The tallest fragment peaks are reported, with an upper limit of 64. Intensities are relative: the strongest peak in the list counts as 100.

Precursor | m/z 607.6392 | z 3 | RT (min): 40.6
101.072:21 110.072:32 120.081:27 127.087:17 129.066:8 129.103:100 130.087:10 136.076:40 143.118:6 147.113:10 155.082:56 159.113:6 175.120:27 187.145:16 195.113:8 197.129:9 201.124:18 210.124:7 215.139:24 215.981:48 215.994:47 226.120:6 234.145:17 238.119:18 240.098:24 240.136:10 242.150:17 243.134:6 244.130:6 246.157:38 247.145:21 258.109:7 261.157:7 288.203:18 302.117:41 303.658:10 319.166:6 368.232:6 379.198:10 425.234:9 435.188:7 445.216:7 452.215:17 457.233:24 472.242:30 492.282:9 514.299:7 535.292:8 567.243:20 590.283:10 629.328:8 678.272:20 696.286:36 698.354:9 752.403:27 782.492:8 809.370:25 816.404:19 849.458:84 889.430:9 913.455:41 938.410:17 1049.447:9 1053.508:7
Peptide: KKEQLQQEIEDW(diox)SK
Confidence: probable, 90%
Mods: dioxidation on W12
Bond coverage: 9 of 13
Source protein: Transport and Golgi organization protein 1 homolog (MIA3, Q5JRA6)
Location: 1359-1372
Species: Homo sapiens
What each peak is: 101.07 -> imm. Q | 129.10 -> b2^2 | 130.09 -> y1-NH3 | 147.11 -> y1 | 234.15 -> y2 | 368.23 -> b3-H2O | 435.19 -> y3-NH3 | 452.22 -> y3 | 514.30 -> b4 | 567.24 -> y4 | 678.27 -> y5-H2O | 696.29 -> y5 | 809.37 -> y6 | 938.41 -> y7 | 1049.45 -> y8-NH3

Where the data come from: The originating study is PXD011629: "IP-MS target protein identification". The sample: material: SDS-PAGE gel band of immunoprecipitate; treatment: immunoprecipitation with monoclonal antibody; extract: antibody pull-down, in-gel digest. The peptides come from proteins digested with trypsin. Peptides were fragmented with HCD.